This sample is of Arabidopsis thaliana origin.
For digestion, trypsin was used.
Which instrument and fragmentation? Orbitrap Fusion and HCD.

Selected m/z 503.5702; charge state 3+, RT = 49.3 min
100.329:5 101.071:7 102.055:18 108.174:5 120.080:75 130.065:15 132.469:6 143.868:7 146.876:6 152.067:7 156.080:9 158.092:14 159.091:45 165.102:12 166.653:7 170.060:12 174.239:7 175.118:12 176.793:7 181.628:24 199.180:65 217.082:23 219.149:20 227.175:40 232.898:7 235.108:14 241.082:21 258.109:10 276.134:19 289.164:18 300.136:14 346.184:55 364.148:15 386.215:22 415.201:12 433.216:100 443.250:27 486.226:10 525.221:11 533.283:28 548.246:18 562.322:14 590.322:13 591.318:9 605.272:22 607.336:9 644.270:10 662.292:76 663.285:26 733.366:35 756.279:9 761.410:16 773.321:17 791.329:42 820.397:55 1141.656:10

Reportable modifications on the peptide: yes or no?
None.

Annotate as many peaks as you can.
m/z 175.118: y1 +R
m/z 289.164: y3 +GG
m/z 346.184: y4 +G
m/z 433.216: y5 +S
m/z 548.246: y6 +D
m/z 605.272: y7 +G
m/z 662.292: y8 +G
m/z 791.329: y9 +E
m/z 227.175: b2 +LI
m/z 443.250: b4 +TD
m/z 590.322: b5 +F
m/z 158.092: y1-17
m/z 415.201: y5-18
m/z 644.270: y8-18
m/z 773.321: y9-18
m/z 525.221: y11-17(2+)
m/z 199.180: a2
m/z 562.322: a5
m/z 217.082: TD internal
m/z 258.109: QE internal
m/z 276.134: FQ internal
m/z 364.148: TDF internal
m/z 101.071: Imm-Q
m/z 102.055: Imm-E
m/z 120.080: Imm-F

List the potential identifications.
1) LITDFQEGGDSGGGR, confident
Further peaks fit a co-eluting peptide: WSAEFGGPR/2 at m/z 503.74, with y4 386.215, y5 533.283, y7 733.366, y8 820.397